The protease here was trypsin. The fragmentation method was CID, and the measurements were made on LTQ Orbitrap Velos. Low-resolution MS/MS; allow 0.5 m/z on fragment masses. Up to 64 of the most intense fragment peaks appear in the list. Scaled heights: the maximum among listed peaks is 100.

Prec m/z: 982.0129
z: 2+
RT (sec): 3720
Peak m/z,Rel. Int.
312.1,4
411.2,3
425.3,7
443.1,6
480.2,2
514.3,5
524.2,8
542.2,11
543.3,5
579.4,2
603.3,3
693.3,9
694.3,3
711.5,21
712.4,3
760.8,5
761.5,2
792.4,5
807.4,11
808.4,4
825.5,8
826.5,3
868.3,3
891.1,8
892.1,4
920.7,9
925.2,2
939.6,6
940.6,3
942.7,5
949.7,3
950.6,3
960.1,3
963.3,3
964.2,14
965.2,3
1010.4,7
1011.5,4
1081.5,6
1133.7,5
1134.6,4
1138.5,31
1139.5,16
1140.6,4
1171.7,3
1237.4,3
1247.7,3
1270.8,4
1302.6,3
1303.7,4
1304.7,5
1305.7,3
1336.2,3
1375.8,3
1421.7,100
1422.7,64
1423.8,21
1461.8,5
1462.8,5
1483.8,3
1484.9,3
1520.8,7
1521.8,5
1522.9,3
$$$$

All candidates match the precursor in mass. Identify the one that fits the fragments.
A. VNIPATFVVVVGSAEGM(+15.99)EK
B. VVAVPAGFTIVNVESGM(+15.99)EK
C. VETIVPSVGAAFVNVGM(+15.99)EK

(C)
Matching b and y ions: 3 for A, 2 for B and 20 for C.

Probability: 99%
Peaks accounted for: 312.1 is b3-H2O | 425.3 is b4-H2O | 443.1 is b4 | 480.2 is y4 | 514.3 is a5 | 524.2 is b5-H2O | 542.2 is b5 | 543.3 is b5 13C | 579.4 is y5 | 693.3 is y6 | 694.3 is y6 13C | 711.5 is y14^2 | 792.4 is y7 | 807.4 is b8-H2O | 808.4 is b8-H2O 13C | 825.5 is b8 | 826.5 is b8 13C | 1010.4 is y9 | 1011.5 is y9 13C | 1081.5 is y10 | 1138.5 is y11 | 1139.5 is y11 13C | 1171.7 is b12 | 1270.8 is b13 | 1421.7 is y14 | 1422.7 is y14 13C | 1483.8 is b15 | 1484.9 is b15 13C | 1520.8 is y15 | 1521.8 is y15 13C